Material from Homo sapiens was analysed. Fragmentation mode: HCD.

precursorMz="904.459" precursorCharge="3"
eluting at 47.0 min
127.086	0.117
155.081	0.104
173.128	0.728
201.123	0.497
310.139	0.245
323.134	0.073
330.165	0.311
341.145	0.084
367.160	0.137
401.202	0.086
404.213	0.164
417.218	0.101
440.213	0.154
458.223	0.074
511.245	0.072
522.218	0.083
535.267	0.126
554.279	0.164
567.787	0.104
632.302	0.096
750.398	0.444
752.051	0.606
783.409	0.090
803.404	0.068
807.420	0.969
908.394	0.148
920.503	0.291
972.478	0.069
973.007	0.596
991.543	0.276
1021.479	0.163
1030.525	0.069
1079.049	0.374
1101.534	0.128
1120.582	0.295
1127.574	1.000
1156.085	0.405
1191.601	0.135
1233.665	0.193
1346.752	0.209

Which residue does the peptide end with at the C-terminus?
Arginine, R.

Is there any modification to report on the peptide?
No, none.

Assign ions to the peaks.
127.086 int GP-CO, 155.081 int GP, 173.128 a2, 201.123 b2, 310.139 int PPD, 330.165 b3, 367.160 int GPPD, 401.202 b4, 404.213 y7^2, 417.218 y3, 440.213 b5-H2O, 458.223 b5, 522.218 int PPDPD, 554.279 y4, 750.398 y6, 807.420 y7, 920.503 y8, 973.007 y18^2, 991.543 y9, 1030.525 y19^2, 1079.049 y20^2, 1120.582 y10, 1127.574 y21^2, 1156.085 y22^2, 1191.601 y23^2, 1233.665 y11, 1346.752 y12

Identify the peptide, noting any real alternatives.
TVEAGPPDPDESAVLLEAIGPVHQNR
Est. probability: 0.99
Not ruled out: n/a

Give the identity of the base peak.
The peak at m/z 1127.574 comes from y21^2, that is, the last 21 residues (PPDPDESAVLLEAIGPVHQNR), charge 2+.